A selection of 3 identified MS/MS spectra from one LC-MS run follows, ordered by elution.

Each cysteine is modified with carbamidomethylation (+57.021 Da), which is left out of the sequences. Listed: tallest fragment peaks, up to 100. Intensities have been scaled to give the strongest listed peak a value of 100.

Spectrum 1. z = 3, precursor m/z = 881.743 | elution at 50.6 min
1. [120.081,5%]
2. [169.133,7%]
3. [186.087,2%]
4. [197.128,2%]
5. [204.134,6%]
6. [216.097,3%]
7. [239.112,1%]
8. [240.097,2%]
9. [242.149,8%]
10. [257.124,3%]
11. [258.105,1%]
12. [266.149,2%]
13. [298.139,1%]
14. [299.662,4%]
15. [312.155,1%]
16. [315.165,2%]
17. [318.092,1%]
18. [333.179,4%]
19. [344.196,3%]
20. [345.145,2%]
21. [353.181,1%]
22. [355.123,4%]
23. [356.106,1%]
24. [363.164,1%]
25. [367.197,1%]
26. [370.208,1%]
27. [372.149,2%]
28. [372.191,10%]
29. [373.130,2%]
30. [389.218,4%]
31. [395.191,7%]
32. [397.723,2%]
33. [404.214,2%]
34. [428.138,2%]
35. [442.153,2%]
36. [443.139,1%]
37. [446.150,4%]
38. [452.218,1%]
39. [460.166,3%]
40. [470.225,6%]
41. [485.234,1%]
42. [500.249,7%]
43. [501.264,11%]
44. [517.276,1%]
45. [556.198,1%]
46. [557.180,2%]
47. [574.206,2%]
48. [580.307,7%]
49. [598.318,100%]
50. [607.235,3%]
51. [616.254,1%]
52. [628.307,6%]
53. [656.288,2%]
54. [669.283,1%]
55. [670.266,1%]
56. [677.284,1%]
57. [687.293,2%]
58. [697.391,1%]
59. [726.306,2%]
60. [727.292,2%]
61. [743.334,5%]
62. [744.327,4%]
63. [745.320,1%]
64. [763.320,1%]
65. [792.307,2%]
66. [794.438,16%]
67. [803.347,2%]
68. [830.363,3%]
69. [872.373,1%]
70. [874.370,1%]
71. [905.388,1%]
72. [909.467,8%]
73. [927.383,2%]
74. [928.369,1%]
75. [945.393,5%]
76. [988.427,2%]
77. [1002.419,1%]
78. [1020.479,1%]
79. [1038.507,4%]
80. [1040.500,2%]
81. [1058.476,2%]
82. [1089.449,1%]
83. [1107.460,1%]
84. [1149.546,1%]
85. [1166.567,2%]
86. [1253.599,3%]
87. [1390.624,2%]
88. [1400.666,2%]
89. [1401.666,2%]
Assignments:
ion	m/z
y2	204.13
y3	333.18
y4	404.21
y5	501.26
y6	598.32
y6^2	299.66
y7	697.39
y8	794.44
y8^2	397.72
y9	909.47
y10	1038.51
y11	1166.57
y12	1253.60
y13	1400.67
b3	372.19
b4	500.25
b5	628.31
b6	743.33
b7	830.36
b8	945.39
b9	1058.48
b12	1390.62
y3-H2O	315.17
y6-H2O	580.31
y11-NH3	1149.55
b6-NH3	726.31
b8-H2O	927.38
b8-NH3	928.37
a3	344.20
int(PV-CO)	169.13
int(GQ)	186.09
int(PV)	197.13
int(SQ)	216.10
int(LQ)	242.15
int(QQ)	257.12
int(PPA)	266.15
int(PAE)	298.14
int(DPV)	312.16
int(DSD)	318.09
int(QFS)	363.16
int(LQQ)	370.21
int(QQD)	372.15
int(FLQ)	389.22
int(PPAE)	395.19
int(QDSD)	446.15
int(SQED)	460.17
int(LQQD)	485.23
int(FLQQ)	517.28
immonium F	120.08
y13 M+1	1401.67
Interpretation: [-17.0265]-QFLQQDSDLGQFSQEDPVPPAEGK (0.99)
PTMs: cyclisation to pyroglutamate on the N-terminus; Order taken from the database: Q1-L3, G10-Q11, G23-K24

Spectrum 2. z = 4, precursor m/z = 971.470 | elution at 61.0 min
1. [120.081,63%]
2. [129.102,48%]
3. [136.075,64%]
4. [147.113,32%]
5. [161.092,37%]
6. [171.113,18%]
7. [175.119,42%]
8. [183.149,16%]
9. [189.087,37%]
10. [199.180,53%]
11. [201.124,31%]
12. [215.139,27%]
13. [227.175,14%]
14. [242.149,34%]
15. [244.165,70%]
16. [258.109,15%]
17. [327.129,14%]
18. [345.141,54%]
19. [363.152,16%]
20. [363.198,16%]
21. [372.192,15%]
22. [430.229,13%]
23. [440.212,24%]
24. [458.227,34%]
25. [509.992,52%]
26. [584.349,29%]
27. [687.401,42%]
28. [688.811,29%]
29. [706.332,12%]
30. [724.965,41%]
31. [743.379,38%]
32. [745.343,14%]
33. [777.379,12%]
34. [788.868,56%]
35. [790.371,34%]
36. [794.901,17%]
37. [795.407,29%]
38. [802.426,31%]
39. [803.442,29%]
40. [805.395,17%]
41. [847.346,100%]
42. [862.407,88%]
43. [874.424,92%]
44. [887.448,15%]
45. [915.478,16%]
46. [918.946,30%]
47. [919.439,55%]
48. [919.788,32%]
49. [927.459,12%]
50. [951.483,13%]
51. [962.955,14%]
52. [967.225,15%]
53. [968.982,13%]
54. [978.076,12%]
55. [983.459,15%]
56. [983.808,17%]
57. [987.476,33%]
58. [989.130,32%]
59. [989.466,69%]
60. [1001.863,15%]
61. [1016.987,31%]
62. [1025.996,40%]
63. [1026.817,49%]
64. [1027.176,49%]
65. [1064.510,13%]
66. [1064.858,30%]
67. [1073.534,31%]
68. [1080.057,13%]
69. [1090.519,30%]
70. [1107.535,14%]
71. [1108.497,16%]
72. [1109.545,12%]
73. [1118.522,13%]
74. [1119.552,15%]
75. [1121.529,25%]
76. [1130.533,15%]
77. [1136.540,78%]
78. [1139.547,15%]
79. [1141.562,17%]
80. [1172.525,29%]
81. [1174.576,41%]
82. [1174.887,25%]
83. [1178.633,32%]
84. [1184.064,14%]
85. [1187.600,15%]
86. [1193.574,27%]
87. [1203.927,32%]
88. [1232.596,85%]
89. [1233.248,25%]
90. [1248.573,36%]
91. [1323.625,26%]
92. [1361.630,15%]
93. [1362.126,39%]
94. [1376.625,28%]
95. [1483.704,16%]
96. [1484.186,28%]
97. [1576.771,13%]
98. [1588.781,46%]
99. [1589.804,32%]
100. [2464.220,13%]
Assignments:
ion	m/z
y1	175.12
y3	363.20
y6	743.38
y6^2	372.19
y10	1172.53
y12	1376.63
y12^2	688.81
y13^2	745.34
y14^2	788.87
y15^2	862.41
y16^2	918.95
y18^2	1026.00
y19^2	1090.52
y24^2	1361.63
y26^3	989.13
y27^3	1026.82
y28^3	1064.51
y29^3	1107.54
y30^3	1136.54
b2	189.09
b4	363.15
b8	805.40
y18-H2O^2	1016.99
b3-H2O	258.11
b4-H2O	345.14
b5-H2O	458.23
a2	161.09
precursor-NH3^4	967.23
immonium F	120.08
y16^2 M+1	919.44
y26^3 M+1	989.47
y24^2 M+1	1362.13
Interpretation: TSSSISEILDKVQEDAEDVLFSLGFGQEDHKDTSR (0.99)
PTMs: none; Order taken from the database: T1-S2, D10-K11, V12-A16, D18-V19, G24-F25, G26-D29, H30-D32, T33-S34

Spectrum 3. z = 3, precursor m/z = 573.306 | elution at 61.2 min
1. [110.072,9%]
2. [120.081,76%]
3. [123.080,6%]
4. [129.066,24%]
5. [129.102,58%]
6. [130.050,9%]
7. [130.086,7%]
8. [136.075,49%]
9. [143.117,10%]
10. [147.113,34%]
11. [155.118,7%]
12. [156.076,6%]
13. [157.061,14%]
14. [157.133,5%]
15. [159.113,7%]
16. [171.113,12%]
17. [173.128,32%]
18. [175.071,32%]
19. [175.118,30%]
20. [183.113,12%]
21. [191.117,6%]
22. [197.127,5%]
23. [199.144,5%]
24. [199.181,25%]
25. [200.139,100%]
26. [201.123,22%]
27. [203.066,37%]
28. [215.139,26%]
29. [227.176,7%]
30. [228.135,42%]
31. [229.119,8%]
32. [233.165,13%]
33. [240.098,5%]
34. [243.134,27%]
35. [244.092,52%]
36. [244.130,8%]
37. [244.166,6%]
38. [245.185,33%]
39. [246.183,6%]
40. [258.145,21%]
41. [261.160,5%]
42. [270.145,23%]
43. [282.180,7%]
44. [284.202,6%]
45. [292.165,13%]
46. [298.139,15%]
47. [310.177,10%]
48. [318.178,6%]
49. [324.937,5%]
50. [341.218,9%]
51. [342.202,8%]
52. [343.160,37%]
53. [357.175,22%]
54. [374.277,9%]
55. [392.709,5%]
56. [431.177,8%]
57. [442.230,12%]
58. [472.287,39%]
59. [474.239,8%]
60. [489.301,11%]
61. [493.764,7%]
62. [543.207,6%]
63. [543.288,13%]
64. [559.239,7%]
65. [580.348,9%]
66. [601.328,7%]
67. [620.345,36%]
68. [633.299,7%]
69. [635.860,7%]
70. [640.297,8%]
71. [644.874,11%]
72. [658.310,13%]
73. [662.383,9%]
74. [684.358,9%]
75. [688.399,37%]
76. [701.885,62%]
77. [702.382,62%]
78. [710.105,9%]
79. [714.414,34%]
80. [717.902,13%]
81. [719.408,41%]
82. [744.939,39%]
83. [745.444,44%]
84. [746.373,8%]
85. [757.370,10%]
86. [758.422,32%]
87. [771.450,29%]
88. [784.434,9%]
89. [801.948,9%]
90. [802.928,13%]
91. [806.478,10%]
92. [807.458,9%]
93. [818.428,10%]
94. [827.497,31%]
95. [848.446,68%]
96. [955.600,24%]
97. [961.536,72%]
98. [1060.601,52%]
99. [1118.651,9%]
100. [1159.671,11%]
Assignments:
ion	m/z
y1	147.11
y2	246.18
y3	374.28
y4	489.30
y5	620.35
y6	719.41
y7	848.45
y8	961.54
y9	1060.60
y10	1159.67
y10^2	580.35
y12^2	701.89
y13^2	758.42
y14^2	801.95
b2	203.07
b4	431.18
b5	559.24
b6	658.31
b7	757.37
y1-H2O	129.10
y1-NH3	130.09
y6-NH3	702.38
y11-NH3^2	635.86
b3-H2O	298.14
b6-H2O	640.30
a2	175.07
int(VLE)	342.20
int(DQV)	343.16
int(LDQ)	357.18
int(DQVV)	442.23
int(VMDK)	474.24
Interpretation: N[+0.9840]SLDQVVLEVMDKVK (0.99)
PTMs: deamidation on N1; Order taken from the database: none

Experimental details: Sample species: Homo sapiens. The proteins were cleaved with trypsin. The fragments were produced by HCD.